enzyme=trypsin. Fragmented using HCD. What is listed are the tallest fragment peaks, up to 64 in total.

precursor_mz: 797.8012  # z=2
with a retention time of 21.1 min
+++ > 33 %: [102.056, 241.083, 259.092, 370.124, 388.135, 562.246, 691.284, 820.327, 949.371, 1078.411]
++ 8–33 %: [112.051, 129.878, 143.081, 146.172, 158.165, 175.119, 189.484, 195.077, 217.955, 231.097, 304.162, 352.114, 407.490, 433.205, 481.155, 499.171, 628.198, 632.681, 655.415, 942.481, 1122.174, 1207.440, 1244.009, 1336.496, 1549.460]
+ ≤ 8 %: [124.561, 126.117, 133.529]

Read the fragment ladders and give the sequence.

For precursor m/z 797.8012 and charge 2+: neutral mass 1593.588 Da.

y ions in order from the C-terminus, measured from water plus a proton (19.018):
y1 175.119: +156.101 = R
y2 304.162: +129.043 = E
y3 433.205: +129.043 = E
y4 562.246: +129.041 = E
y5 691.284: +129.038 = E
y6 820.327: +129.043 = E
y7 949.371: +129.044 = E
y8 1078.411: +129.040 = E
y9 1207.440: +129.029 = E
y10 1336.496: +129.056 = E
Step from the last y ion to MH+: 258.10 = a gap consistent with E + E

The b series is read from the N-terminus and starts from a proton (1.007):
b2 259.092: +258.085 = a gap consistent with E + E
b3 388.135: +129.043 = E

From these steps alone: <258.085>EEEEEEEEER.

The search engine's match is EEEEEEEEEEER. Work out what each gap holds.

EE accounts for the 258.085 gap (calc. 258.085).
Calculated mass 1593.580 Da; observed 1593.588 Da.

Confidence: secure
Peak annotations: {"y1": 175.119, "y2": 304.162, "y3": 433.205, "y4": 562.246, "y5": 691.284, "y6": 820.327, "y7": 949.371, "y8": 1078.411, "y9": 1207.440, "y10": 1336.496, "b2": 259.092, "b3": 388.135, "b2-H2O": 241.083, "b3-H2O": 370.124, "b4-H2O": 499.171, "b5-H2O": 628.198, "a1": 102.056, "a2": 231.097}